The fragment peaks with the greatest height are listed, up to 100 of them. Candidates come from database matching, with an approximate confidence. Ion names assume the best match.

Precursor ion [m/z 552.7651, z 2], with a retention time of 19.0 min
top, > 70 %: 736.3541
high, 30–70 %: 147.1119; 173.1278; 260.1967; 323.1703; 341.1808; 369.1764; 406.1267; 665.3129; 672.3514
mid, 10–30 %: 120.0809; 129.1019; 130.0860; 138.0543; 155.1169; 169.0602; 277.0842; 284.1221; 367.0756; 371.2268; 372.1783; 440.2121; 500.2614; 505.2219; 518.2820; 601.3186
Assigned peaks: 129.1019 [y1-H2O], 130.0860 [y1-NH3], 147.1119 [y1], 169.0602 [b2], 260.1967 [y2], 277.0842 [internal-M[Oxidation]E], 341.1808 [a4], 369.1764 [b4], 371.2268 [y3-H2O], 372.1783 [internal-EEL], 406.1267 [internal-M[Oxidation]EE], 440.2121 [b5], 518.2820 [y4], 601.3186 [y5-CH4SO], 665.3129 [y5], 672.3514 [y6-CH4SO], 736.3541 [y6]
Shortlist:
1. [Gln->pyro-Glu]-QGSLAM[Oxidation]EELK | very strong
Modifications: cyclisation to pyroglutamate on the N-terminus and oxidation on M6; Molecular formula: C46H77N11O18S; Mass error: -1.1 ppm; Bond coverage: 6 of 9; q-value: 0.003; Taxon: Homo sapiens

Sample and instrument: Sample from Homo sapiens. Conditions of this sample: strain: THP-1; treatment: pull-down with TFF2-3xFlag bait; extract: Flag co-immunoprecipitation, excised SDS-PAGE band. The proteins underwent trypsin digestion. Mass spectrometer: Q Exactive HF. Fragmentation method: HCD.